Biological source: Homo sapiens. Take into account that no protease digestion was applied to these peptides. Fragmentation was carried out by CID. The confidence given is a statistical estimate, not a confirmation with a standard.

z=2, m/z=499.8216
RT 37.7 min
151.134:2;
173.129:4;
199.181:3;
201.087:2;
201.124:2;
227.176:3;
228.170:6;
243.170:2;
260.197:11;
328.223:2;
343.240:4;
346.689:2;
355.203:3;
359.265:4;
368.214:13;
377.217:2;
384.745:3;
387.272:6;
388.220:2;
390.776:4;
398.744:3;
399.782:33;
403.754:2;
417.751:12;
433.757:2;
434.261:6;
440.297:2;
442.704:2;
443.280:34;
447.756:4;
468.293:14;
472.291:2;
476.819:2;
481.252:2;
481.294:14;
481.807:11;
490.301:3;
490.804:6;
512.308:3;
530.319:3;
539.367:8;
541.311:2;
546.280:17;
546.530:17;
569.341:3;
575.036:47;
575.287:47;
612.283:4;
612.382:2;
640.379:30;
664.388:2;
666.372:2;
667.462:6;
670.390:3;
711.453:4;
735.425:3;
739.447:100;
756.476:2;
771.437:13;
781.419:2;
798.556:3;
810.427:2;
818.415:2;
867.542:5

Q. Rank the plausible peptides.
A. AEARLVVKL 85% or EALGRLVKL 10% or AEALRVVKI 5%

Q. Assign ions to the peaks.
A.
ion	m/z
b7	739.447
y7^2+	399.782
b6	640.379
y2	260.197
b8	867.542
y3	359.265
a7	711.453
y7	798.556
y2-NH3	243.170
b5	541.311
int ARLV	440.297
a6	612.382
b2	201.087